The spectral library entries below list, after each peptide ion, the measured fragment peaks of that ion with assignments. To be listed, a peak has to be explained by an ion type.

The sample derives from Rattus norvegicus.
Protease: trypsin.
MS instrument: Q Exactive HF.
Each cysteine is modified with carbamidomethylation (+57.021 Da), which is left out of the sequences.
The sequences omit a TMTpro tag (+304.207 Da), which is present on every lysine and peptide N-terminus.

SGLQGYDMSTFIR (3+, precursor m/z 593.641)
(120.081, 13) Imm-F
(136.076, 98) Imm-Y
(158.092, 5) y1-NH3
(175.119, 27) y1
(186.087, 3) int QG
(193.097, 23) int GY-CO
(219.080, 6) int MS
(221.092, 6) int GY
(247.075, 3) int DM
(271.177, 8) y2-NH3
(279.098, 7) int YD
(288.203, 6) y2
(305.215, 5) cleaved tag
(336.119, 9) int GYD
(392.246, 12) b1
(418.245, 6) y3-NH3
(431.258, 7) b2-H2O
(435.272, 10) y3
(449.268, 100) b2
(534.357, 38) a3
(536.319, 20) y4
(562.352, 96) b3
(623.351, 60) y5
(662.417, 6) a4
(690.411, 38) b4
(730.406, 11) b5-NH3
(736.379, 5) y6-H2O
(747.432, 55) b5
(754.392, 77) y6
(851.409, 6) y7-H2O
(852.398, 3) y7-NH3
(869.418, 93) y7
(1008.495, 4) b7-NH3
(1025.522, 13) b7
(1032.482, 19) y8
(1071.490, 7) y9-H2O
(1089.504, 58) y9
(1199.551, 4) y10-H2O
(1200.536, 7) y10-NH3
Match confidence: confident, 99%

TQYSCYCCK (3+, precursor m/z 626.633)
(136.076, 42) Imm-Y
(305.215, 26) cleaved tag
(386.194, 9) y3²⁺
(451.320, 74) y1
(611.350, 100) y2
(697.384, 42) b3
(756.421, 6) a4
(771.381, 96) y3
(784.416, 15) b4
(934.444, 52) y4
(944.446, 6) b5
(1094.466, 9) y5
(1181.506, 9) y6
Match confidence: confident, 99%

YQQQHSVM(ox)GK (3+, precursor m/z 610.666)
(110.071, 100) Imm-H
(225.098, 10) int HS
(305.215, 20) cleaved tag
(440.282, 7) a1
(451.320, 22) y1
(468.278, 26) b1
(508.341, 46) y2
(591.378, 48) y3-CH4SO
(596.336, 39) b2
(655.377, 22) y3
(690.447, 30) y4-CH4SO
(696.401, 7) a3
(724.395, 54) b3
(754.446, 13) y4
(777.479, 41) y5-CH4SO
(824.459, 15) a4
(841.478, 17) y5
(852.453, 89) b4
(914.538, 14) y6-CH4SO
(961.518, 26) y6-NH3
(978.537, 12) y6
(989.512, 42) b5
(1048.550, 20) a6
(1058.531, 32) b6-H2O
(1076.544, 50) b6
(1147.619, 21) a7
(1157.602, 15) b7-H2O
(1175.615, 10) b7
(1829.973, 31) prec
Match confidence: confident, 99%

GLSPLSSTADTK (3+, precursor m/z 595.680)
(145.097, 5) int TA-CO
(171.076, 6) int ST-H2O
(173.092, 3) int TA
(183.149, 7) int PL-CO
(189.087, 3) int ST
(201.123, 3) int LS
(211.144, 5) int PL
(280.166, 9) int LSP-H2O
(288.119, 3) int TAD
(298.176, 8) int LSP
(305.215, 8) cleaved tag
(362.236, 6) b1
(447.325, 3) a2
(451.320, 40) y1
(475.320, 17) b2
(534.357, 8) a3
(544.342, 63) b3-H2O
(552.368, 34) y2
(562.352, 100) b3
(631.410, 5) a4
(641.394, 22) b4-H2O
(649.385, 14) y3-H2O
(659.405, 16) b4
(667.395, 44) y3
(720.421, 8) y4-H2O
(738.432, 25) y4
(744.494, 10) a5
(772.489, 40) b5
(821.469, 3) y5-H2O
(831.530, 3) a6
(839.478, 6) y5
(841.511, 9) b6-H2O
(859.521, 20) b6
(926.512, 3) y6
(928.543, 9) b7-H2O
(1013.543, 3) y7
Match confidence: confident, 99%